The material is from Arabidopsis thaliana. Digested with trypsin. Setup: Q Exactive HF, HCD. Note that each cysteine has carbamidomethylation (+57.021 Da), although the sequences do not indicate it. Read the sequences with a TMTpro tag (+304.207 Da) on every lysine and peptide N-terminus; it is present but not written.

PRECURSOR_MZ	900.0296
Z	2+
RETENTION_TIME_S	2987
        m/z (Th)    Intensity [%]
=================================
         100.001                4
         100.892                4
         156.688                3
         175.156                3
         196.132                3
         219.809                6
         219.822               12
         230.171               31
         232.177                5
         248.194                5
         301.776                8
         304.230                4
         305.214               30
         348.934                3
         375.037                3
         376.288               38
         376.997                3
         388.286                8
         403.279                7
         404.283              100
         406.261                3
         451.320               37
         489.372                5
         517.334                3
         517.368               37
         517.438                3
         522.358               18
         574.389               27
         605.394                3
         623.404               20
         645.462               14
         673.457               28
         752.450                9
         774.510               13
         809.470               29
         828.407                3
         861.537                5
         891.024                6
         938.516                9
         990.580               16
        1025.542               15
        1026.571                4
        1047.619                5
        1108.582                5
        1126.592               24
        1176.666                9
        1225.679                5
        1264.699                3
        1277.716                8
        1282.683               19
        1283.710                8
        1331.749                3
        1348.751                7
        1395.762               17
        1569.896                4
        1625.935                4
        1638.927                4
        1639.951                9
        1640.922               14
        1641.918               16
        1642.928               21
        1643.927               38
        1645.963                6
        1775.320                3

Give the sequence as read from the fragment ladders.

The 2+ precursor at m/z 900.0296 corresponds to a neutral mass of 1798.045 Da.

y ions: C-terminus first, starting mass water plus a proton (19.018):
y1 451.320: +432.302 = K(+304.21)
y2 522.358: +71.038 = A
y3 623.404: +101.046 = T
y4 752.450: +129.046 = E
y5 809.470: +57.020 = G
y6 938.516: +129.046 = E
y7 1025.542: +87.026 = S
y8 1126.592: +101.050 = T
y ion 1282.683: +156.091 = a gap that may be R, or G + V (this step gives no order)
y ion 1395.762: +113.079 = L/I
Last y -> MH+ (whole peptide): 403.29 = V with the terminal +304.21

b series, N-terminal residue first, counted from a proton (1.007):
b1 404.283: +403.276 = V with the terminal +304.21
b2 517.368: +113.085 = L/I
b3 574.389: +57.021 = G
b4 673.457: +99.068 = V
b5 774.510: +101.053 = T
b6 861.537: +87.027 = S
b7 990.580: +129.043 = E

The match is VIGVTSEGETAK (calculated mass 1798.033 Da). These steps cannot tell L from I.

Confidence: probable
Assignments: cleaved tag = 305.214, a1 = 376.288, b1 = 404.283, y1 = 451.320, a2 = 489.372, b2 = 517.368, y2 = 522.358, b3 = 574.389, y3-H2O = 605.394, y3 = 623.404, a4 = 645.462, b4 = 673.457, y4 = 752.450, b5 = 774.510, y5 = 809.470, b6 = 861.537, precursor-H2O 2+ = 891.024, y6 = 938.516, b7 = 990.580, y7 = 1025.542, y8-H2O = 1108.582, y8 = 1126.592, y10 = 1282.683, y11 = 1395.762